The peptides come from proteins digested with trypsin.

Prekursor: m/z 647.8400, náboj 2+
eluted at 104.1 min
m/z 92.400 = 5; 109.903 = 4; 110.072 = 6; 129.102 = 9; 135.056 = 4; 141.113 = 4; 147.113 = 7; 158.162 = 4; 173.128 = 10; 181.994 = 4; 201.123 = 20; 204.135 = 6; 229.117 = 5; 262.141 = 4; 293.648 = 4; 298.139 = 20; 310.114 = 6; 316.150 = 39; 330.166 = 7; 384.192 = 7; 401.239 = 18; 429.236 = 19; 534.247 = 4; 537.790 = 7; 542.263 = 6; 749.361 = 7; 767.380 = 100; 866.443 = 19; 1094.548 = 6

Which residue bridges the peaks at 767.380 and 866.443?
The difference is 99.063, which corresponds to valine (V), residue mass 99.068.

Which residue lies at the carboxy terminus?
That is lysine (K).

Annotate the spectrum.
y1 147.113 | y5 542.263 | y7 767.380 | y7^2 384.192 | y8 866.443 | y10 1094.548 | b2 201.123 | b3 316.150 | b4 429.236 | y1-18 129.102 | y7-18 749.361 | b3-18 298.139 | a2 173.128 | a4 401.239 | internal DI 229.117 | internal TDI 330.166 | imm H 110.072

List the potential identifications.
VTDIVPQNGHSK - near certain